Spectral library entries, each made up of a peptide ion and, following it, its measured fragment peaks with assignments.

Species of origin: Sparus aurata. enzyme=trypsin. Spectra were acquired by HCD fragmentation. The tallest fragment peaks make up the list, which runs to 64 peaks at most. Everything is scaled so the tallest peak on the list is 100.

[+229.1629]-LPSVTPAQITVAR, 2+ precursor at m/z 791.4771
-----
(101.070 2) = imm(Q)
(141.102 2)
(157.096 2)
(158.092 2) = y1-17
(167.081 3)
(169.096 3)
(173.149 1)
(175.118 13) = y1
(175.156 4)
(185.091 6)
(186.123 3)
(186.153 2)
(188.159 6)
(201.122 2)
(205.155 2)
(229.129 2) = y2-17
(229.167 3)
(230.169 90) = cleaved tag
(246.156 2) = y2
(266.148 4) = PSV-18 internal
(269.160 1)
(284.160 3) = PSV internal
(297.155 22) = PAQ internal
(315.258 31) = a1
(343.253 20) = b1
(345.219 2) = y3
(355.223 1)
(367.196 4)
(376.274 2)
(382.241 2)
(385.206 5) = PSVT internal
(386.716 2)
(398.202 2) = TPAQ internal
(410.238 4) = PAQI internal
(422.238 3)
(438.609 1)
(444.285 25)
(444.613 100)
(444.748 72)
(444.946 19)
(446.272 3) = y4
(478.783 5) = y9^2+
(493.275 5)
(511.285 3) = PAQIT internal
(527.341 3) = b3
(559.355 2) = y5
(570.317 2)
(574.843 1)
(598.415 2) = a4
(626.406 4) = b4
(681.339 2)
(683.422 1)
(727.451 6) = b5
(758.445 2) = y7
(838.476 1) = y8-17
(855.500 7) = y8
(912.522 1)
(956.543 1) = y9
(1142.657 2) = y11
(1195.675 3)
(1239.706 9) = y12
(1240.694 5) = y12 iso1
(1425.829 2)
(1497.400 1)
-----
Assignment confidence: 99%

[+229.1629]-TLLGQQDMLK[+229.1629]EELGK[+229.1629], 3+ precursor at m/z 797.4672
-----
(101.070 4) = imm(Q)
(110.071 5)
(133.043 2)
(133.647 2)
(136.034 2)
(155.125 3)
(161.976 2)
(173.149 9)
(175.156 8)
(186.089 3) = GQ internal
(186.153 8)
(188.159 6)
(188.500 3)
(188.519 3)
(188.534 3)
(188.548 3)
(199.180 2)
(205.272 6)
(229.166 4)
(230.170 100) = cleaved tag
(244.092 2) = QD internal
(252.962 2)
(287.192 3)
(303.223 12) = a1
(310.961 2)
(313.204 2)
(330.271 3)
(331.217 40) = b1
(372.283 2)
(375.138 2) = QDM internal
(376.274 9) = y1
(416.306 9) = a2
(429.171 3) = GQQD internal
(433.295 13) = y2
(444.300 32) = b2
(473.328 10)
(525.211 2)
(529.390 3) = a3
(546.379 8) = y3
(547.393 2)
(557.383 16) = b3
(574.525 5)
(582.372 2)
(614.404 5) = b4
(637.908 3) = y7^2+
(644.343 5)
(675.425 7) = y4
(703.919 3)
(714.478 3) = a5
(742.464 6) = b5
(775.376 4)
(804.462 8) = y5
(805.442 3)
(842.519 2)
(888.456 4)
(985.550 11) = b7
(1004.576 3)
(1077.413 2)
(1116.576 3) = b8
(1159.343 2)
(1230.719 3)
(1497.461 3)
(1672.021 5)
(1959.446 3)
-----
Assignment confidence: 99%

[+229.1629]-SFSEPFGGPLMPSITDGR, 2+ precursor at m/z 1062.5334
-----
(112.087 5) = imm(R-17)
(115.086 3)
(116.070 3)
(120.080 7) = imm(F)
(157.097 4) = PS-28 internal
(158.092 8) = y1-17
(167.079 3) = PS-18 internal
(172.108 3)
(175.118 17) = y1
(175.155 6)
(183.148 7) = PL-28 internal
(185.091 10) = PS internal
(188.158 10)
(188.521 4)
(205.157 5)
(211.143 5) = PL internal
(212.102 6) = GGP internal
(215.113 5) = y2-17
(217.132 10)
(230.169 49) = cleaved tag
(232.139 100) = y2
(268.164 4) = GPL internal
(280.165 5)
(289.206 19) = a1
(297.190 7)
(299.190 3)
(302.149 5) = PFG internal
(317.200 41) = b1
(325.184 5) = GGPL internal
(330.140 5) = y3-17
(347.164 6) = y3
(359.169 8) = PFGG internal
(399.236 3)
(436.272 16) = a2
(444.258 4)
(446.259 4) = b2-18
(448.209 5) = y4
(456.223 4) = PFGGP internal
(464.267 24) = b2
(470.201 3)
(523.305 14) = a3
(524.316 3) = a3 iso1
(524.391 3)
(533.291 4) = b3-18
(541.311 17)
(551.300 28) = b3
(561.295 4) = y5
(569.305 9) = PFGGPL internal
(574.994 3)
(624.347 9)
(652.348 24) = a4
(662.330 3) = b4-18
(680.342 31) = b4
(700.348 3)
(728.357 4) = y7-17
(745.383 14) = y7
(777.393 4) = b5
(896.455 3)
(1038.504 9) = b8
(1200.617 4)
(1444.703 3) = y14
(1563.794 4)
(1861.516 3)
(1862.177 5)
-----
Assignment confidence: 99%

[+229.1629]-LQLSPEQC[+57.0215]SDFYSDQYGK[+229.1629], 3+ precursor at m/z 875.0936
-----
(104.472 9)
(116.282 9)
(120.080 47) = imm(F)
(136.075 60) = imm(Y)
(186.269 9)
(188.493 17)
(188.510 18)
(188.534 22)
(188.563 16)
(205.124 10)
(205.160 34)
(214.992 13)
(217.529 12)
(227.101 26) = PE internal
(230.169 82) = cleaved tag
(301.278 10)
(315.259 22) = a1
(335.473 10)
(343.255 29) = b1
(354.864 10)
(355.160 19) = PEQ internal
(363.098 14) = C[+57.0215]SD internal
(376.269 17) = y1
(433.297 66) = y2
(436.314 11)
(444.765 42)
(445.278 53)
(471.312 64) = b2
(524.740 10)
(556.397 19) = a3
(574.702 18)
(574.773 13)
(584.395 56) = b3
(596.359 36) = y3
(671.429 100) = b4
(672.423 33) = b4 iso1
(724.417 17) = y4
(869.528 12) = a6
(897.519 28) = b6
(926.473 25) = y6
(993.255 12)
(1025.577 15) = b7
(1204.411 10)
(1296.462 14)
(1315.162 12)
(1497.581 17)
(1563.488 29)
(1601.682 10)
(1661.283 10)
(1664.995 11)
(1672.062 12)
(1735.436 11)
(1759.183 10)
(1862.253 14)
(1917.207 10)
(1935.880 16)
(1959.202 10)
-----
Assignment confidence: 99%

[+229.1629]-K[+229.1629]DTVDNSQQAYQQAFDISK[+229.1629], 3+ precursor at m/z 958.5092
-----
(101.071 38) = imm(Q)
(120.081 14) = imm(F)
(136.075 56) = imm(Y)
(172.107 7) = QA-28 internal
(173.149 7)
(181.097 10)
(188.524 8)
(188.553 7)
(200.103 8) = QA internal
(205.243 8)
(207.111 7)
(230.169 100) = cleaved tag
(239.115 7)
(240.096 19)
(257.124 13) = QQ internal
(292.128 13) = YQ internal
(311.134 16)
(315.740 7)
(334.140 10) = AFD internal
(351.730 50) = b2^2+
(376.274 47) = y1
(402.254 17) = b3^2+
(437.790 20)
(445.637 9)
(451.788 10) = b4^2+
(460.302 9)
(463.306 82) = y2
(473.303 7)
(508.798 9)
(509.301 77) = b5^2+
(559.433 7) = a1
(566.321 31) = b6^2+
(574.406 8)
(576.390 53) = y3
(587.429 14) = b1
(595.840 15)
(601.331 9) = b7-17^2+
(609.840 33) = b7^2+
(618.351 25)
(651.349 8)
(659.871 24)
(664.860 12) = y9^2+
(665.362 19) = y9^2+ iso1
(673.867 37) = b8^2+
(682.381 18)
(691.415 35) = y4
(702.452 29) = b2
(723.890 10)
(724.393 13)
(729.379 9) = b9-17^2+
(729.888 14) = b9-17^2+ iso1
(737.895 41) = b9^2+
(765.404 7)
(773.422 11) = b10^2+
(803.505 9) = b3
(838.484 32) = y5
(860.469 10)
(909.526 14) = y6
(1017.592 24) = b5
(1020.558 10) = y7-17
(1038.588 7)
(1131.647 9) = b6
(1491.056 8)
(1862.131 9)
-----
Assignment confidence: 99%